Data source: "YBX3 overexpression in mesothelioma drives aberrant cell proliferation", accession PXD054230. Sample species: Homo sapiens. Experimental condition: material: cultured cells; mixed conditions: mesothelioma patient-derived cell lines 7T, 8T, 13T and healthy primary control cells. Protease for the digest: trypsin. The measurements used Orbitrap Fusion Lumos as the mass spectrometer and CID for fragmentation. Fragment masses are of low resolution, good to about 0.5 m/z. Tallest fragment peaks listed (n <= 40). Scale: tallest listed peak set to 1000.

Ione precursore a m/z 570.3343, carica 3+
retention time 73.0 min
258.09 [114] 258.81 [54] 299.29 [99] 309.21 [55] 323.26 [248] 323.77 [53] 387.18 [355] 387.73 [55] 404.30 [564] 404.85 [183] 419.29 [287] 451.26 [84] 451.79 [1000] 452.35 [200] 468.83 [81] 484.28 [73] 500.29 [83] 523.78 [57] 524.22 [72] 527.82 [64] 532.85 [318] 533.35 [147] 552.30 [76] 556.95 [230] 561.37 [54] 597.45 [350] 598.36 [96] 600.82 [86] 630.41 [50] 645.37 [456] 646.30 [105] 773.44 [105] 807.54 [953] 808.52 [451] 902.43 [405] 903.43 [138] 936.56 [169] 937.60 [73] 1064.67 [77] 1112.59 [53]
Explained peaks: 387.18 [y(3) +VLR], 597.45 [y(5) +PI], 299.29 [y(5)^2], 807.54 [y(7) +PI], 404.30 [y(7)^2], 936.56 [y(8) +E], 468.83 [y(8)^2], 1064.67 [y(9) +Q], 532.85 [y(9)^2], 419.29 [b(1) +[TMTpro]-N], 258.81 [b(2)^2 +P], 645.37 [b(3) +E], 323.26 [b(3)^2], 773.44 [b(4) +Q], 902.43 [b(5) +E], 451.79 [b(5)^2], 1112.59 [b(7) +PI], 556.95 [b(7)^2], 523.78 [y(9)-H2O^2], 500.29 [y(4) or b(6)^2], 598.36 [y(5) iso1], 646.30 [b(3) iso1], 808.52 [y(7) iso1], 903.43 [b(5) iso1], 937.60 [y(8) iso1]
Best match: [TMTpro]-NPEQEPIPIVLR (confidence 0.99)
PTMs: a TMTpro tag on the N-terminus
Formula: C71[13C]7H130N18[15N]2O22
Precursor mass error: -2.0 ppm
Bond coverage: 7 of 11
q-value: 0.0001
Organism: Homo sapiens
Order not shown by the fragments: P6-I7, P8-I9, V10-R12